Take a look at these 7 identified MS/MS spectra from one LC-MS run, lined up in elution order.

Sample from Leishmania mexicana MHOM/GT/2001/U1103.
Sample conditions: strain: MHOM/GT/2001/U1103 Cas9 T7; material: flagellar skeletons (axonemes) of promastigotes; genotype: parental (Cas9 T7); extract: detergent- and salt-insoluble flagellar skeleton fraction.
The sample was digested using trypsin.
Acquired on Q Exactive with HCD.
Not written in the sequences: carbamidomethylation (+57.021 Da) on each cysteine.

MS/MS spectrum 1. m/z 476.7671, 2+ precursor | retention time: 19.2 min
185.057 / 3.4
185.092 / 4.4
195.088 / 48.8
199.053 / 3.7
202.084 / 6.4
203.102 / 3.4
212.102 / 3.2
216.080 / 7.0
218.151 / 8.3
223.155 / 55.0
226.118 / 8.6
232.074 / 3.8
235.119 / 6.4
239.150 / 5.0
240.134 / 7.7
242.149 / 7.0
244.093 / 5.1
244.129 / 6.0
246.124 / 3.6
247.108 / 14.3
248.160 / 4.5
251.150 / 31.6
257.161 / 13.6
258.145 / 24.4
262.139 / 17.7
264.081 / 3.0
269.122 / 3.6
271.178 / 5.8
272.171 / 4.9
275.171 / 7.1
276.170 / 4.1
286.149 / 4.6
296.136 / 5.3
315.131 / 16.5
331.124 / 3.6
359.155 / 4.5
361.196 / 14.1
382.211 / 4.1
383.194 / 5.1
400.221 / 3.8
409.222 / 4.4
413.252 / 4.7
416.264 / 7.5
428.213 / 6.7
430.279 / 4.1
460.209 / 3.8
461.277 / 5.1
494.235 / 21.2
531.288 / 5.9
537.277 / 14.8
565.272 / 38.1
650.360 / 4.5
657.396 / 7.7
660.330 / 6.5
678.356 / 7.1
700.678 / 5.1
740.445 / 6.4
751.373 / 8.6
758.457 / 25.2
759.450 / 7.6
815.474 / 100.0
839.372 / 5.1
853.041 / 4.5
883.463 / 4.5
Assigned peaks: 195.09 (b2), 271.18 (y2-NH3), 296.14 (b3), 400.22 (internal GTLQ), 409.22 (b4), 416.26 (y3), 537.28 (b5), 657.40 (y5), 740.45 (y6-H2O), 758.46 (y6), 815.47 (y7)
Sequence: HGTLQQLR
Match probability: 90%
Other possibilities: nothing close
PTMs: none
Organism: Leishmania mexicana
Measured neutral mass: 951.520 Da

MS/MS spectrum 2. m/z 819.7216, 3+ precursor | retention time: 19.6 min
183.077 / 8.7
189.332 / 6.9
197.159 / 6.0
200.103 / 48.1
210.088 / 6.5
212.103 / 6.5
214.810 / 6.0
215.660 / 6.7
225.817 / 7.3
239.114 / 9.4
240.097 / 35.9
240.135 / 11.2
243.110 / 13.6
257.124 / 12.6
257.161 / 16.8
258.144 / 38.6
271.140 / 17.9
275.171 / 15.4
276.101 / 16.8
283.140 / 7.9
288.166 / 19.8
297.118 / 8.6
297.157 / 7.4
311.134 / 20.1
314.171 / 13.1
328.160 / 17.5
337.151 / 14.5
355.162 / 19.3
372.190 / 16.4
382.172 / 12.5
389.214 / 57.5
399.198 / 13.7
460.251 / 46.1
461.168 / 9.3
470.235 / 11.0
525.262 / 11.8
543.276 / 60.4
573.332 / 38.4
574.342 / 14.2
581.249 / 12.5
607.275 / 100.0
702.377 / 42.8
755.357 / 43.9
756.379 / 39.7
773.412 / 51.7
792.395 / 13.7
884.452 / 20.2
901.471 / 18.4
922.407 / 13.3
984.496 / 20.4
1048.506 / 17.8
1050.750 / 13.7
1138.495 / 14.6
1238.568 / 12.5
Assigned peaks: 257.16 (y2-H2O), 258.14 (y2-NH3), 271.14 (b3), 275.17 (y2), 314.17 (internal AEL), 328.16 (internal AQQ), 372.19 (y3-NH3), 382.17 (b4-NH3), 389.21 (y3), 399.20 (b4), 460.25 (y4), 470.24 (b5), 573.33 (y5), 702.38 (y6), 773.41 (y7), 884.45 (y8-NH3), 901.47 (y8), 1048.51 (y9)
Sequence: AAQQAQTDHATNTAM[+15.9949]QAELANQK
Match probability: 98%
Other possibilities: nothing close
PTMs: oxidation on M15
Organism: Leishmania mexicana
Measured neutral mass: 2456.143 Da

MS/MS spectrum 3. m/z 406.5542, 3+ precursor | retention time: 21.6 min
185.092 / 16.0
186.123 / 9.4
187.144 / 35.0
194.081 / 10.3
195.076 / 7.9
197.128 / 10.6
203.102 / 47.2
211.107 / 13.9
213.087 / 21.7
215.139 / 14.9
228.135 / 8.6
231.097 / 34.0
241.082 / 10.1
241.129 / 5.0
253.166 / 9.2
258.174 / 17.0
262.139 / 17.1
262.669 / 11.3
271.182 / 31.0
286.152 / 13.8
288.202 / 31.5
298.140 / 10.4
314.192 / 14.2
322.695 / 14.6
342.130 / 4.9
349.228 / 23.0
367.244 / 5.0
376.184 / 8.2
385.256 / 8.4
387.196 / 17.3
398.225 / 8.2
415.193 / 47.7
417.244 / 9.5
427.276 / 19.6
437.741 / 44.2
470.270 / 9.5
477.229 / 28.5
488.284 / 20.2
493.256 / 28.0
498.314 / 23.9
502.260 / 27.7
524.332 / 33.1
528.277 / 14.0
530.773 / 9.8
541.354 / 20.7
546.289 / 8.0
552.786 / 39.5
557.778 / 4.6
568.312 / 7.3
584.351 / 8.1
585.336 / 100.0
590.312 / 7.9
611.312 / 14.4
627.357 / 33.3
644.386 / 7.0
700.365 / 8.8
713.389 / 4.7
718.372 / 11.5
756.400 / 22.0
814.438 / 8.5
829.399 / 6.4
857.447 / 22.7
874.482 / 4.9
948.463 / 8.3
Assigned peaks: 187.14 (a2), 197.13 (b2-H2O), 215.14 (b2), 258.17 (y4++), 314.19 (y2-NH3), 322.70 (y5++), 427.28 (y3-NH3), 437.74 (y7++), 470.27 (internal EALR), 493.26 (y8-H2O++), 498.31 (y4-NH3), 502.26 (y8++), 552.79 (y9++), 627.36 (y5-NH3), 644.39 (y5), 756.40 (y6-NH3), 857.45 (y7-NH3), 874.48 (y7)
Sequence: LTETEEALRR
Match probability: 99%
Other possibilities: nothing close
PTMs: none
Organism: Leishmania mexicana
Measured neutral mass: 1216.641 Da

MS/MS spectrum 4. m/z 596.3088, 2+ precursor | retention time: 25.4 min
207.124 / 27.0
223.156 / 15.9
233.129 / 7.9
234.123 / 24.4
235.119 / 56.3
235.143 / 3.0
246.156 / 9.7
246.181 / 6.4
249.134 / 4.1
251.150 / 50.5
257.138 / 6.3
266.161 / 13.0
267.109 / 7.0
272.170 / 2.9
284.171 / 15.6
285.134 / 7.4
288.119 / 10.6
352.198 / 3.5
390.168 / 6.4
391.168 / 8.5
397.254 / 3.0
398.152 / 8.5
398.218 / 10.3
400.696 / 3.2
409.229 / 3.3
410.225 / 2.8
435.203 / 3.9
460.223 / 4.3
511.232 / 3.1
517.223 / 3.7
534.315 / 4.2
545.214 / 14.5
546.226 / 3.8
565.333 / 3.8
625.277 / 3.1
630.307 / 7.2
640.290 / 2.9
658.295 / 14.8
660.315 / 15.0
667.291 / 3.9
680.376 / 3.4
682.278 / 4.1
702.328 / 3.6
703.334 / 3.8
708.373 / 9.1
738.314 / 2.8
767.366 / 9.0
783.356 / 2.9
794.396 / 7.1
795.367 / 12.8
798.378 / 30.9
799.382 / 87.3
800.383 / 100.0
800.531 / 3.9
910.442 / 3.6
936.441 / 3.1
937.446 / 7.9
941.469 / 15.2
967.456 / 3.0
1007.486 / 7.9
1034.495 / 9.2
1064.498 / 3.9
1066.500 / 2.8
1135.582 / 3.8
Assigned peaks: 223.16 (a2), 251.15 (b2), 266.16 (y2-H2O), 284.17 (y2), 397.25 (y3), 398.15 (internal MEH), 398.22 (b3), 511.23 (internal MEHL), 534.32 (y4), 545.21 (internal HFME), 630.31 (a5), 640.29 (b5-H2O), 658.30 (b5), 767.37 (a6), 794.40 (y6), 795.37 (b6), 941.47 (y7)
Sequence: LHFMEHLHK
Match probability: 99%
Other possibilities: nothing close
PTMs: none
Organism: Leishmania mexicana
Measured neutral mass: 1190.603 Da

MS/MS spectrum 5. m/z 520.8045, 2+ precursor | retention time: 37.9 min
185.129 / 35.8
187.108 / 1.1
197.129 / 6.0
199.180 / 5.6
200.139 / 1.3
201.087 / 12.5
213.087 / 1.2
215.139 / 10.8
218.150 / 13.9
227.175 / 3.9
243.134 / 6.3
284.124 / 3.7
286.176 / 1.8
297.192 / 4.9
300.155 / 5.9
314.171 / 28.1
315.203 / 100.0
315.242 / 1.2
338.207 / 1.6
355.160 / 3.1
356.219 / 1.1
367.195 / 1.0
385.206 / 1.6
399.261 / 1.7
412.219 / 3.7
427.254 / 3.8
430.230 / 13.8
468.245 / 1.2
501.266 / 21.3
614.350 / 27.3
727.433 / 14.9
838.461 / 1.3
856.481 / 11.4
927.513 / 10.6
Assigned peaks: 185.13 (b2), 199.18 (internal II-CO), 200.14 (y2-H2O), 201.09 (internal AE), 213.09 (internal DP), 215.14 (internal EI-CO), 218.15 (y2), 227.18 (internal II), 243.13 (internal EI), 284.12 (internal ADP), 286.18 (a3), 297.19 (y3-H2O), 300.16 (internal IAD), 314.17 (b3), 315.20 (y3), 338.21 (internal EII-H2O), 355.16 (internal ADPA), 356.22 (internal EII), 399.26 (a4), 412.22 (y4-H2O), 427.25 (b4), 430.23 (y4), 501.27 (y5), 614.35 (y6), 727.43 (y7), 838.46 (y8-H2O), 856.48 (y8), 927.51 (y9)
Sequence: IAEIIADPAK
Match probability: 99%
Other possibilities: nothing close
PTMs: none
Organism: Leishmania mexicana
Measured neutral mass: 1039.594 Da

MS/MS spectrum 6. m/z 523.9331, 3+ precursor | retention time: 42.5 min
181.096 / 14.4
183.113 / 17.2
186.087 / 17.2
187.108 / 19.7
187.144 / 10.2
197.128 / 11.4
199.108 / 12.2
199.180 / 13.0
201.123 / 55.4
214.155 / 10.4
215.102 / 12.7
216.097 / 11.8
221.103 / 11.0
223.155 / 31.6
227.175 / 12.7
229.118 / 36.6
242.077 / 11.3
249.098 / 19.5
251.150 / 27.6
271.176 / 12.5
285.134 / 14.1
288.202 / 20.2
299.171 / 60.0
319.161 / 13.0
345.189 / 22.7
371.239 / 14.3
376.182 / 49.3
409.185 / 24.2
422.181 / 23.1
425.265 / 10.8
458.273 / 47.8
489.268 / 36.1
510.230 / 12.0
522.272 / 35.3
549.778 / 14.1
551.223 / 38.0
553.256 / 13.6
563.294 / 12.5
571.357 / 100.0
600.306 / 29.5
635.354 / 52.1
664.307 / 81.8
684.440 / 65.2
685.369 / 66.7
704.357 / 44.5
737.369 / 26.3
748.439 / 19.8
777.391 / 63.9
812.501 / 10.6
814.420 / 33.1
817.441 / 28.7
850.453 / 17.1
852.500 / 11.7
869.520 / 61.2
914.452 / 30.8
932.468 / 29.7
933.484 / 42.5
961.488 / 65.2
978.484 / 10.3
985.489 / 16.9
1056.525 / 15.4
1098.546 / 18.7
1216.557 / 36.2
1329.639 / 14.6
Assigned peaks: 187.11 (a2), 215.10 (b2), 271.18 (y2-NH3), 288.20 (y2), 425.27 (y3), 549.78 (y8++), 814.42 (y6), 961.49 (y7), 1098.55 (y8)
Sequence: VDSGLHFEPYHIR
Match probability: 99%
Other possibilities: nothing close
PTMs: none
Organism: Leishmania mexicana
Measured neutral mass: 1568.777 Da

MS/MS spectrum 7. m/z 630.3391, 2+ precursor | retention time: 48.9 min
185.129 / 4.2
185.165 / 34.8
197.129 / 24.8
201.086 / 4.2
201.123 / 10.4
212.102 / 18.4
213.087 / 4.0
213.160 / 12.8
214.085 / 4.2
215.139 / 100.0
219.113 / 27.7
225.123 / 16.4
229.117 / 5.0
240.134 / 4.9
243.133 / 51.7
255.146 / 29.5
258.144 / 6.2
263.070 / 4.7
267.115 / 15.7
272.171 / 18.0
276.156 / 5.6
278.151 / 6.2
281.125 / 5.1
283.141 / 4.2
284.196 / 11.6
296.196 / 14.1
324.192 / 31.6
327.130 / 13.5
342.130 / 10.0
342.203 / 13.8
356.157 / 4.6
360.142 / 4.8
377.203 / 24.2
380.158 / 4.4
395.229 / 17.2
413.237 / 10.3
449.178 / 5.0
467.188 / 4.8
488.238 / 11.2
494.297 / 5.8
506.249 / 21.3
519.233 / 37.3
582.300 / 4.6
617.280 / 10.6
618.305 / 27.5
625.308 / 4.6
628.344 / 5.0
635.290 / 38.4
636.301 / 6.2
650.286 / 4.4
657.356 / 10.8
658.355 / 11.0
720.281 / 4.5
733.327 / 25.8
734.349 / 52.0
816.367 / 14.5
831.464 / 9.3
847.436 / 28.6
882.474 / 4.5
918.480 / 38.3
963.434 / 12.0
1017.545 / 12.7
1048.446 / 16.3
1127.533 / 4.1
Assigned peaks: 185.13 (internal AL), 185.17 (internal LV-CO), 201.12 (internal VE-CO), 213.16 (internal LV), 215.14 (a2), 225.12 (b2-H2O), 229.12 (internal VE), 243.13 (b2), 258.14 (y2-H2O), 276.16 (y2), 284.20 (internal LVA), 324.19 (b3-H2O), 342.13 (internal EET-H2O), 342.20 (b3), 360.14 (internal EET), 377.20 (y3), 395.23 (b4-H2O), 413.24 (b4), 488.24 (y4-H2O), 506.25 (y4), 617.28 (y5-H2O), 635.29 (y5), 734.35 (y6), 847.44 (y7), 918.48 (y8), 1017.55 (y9)
Sequence: ELVALVEETEK
Match probability: 99%
Other possibilities: nothing close
PTMs: none
Organism: Leishmania mexicana
Measured neutral mass: 1258.664 Da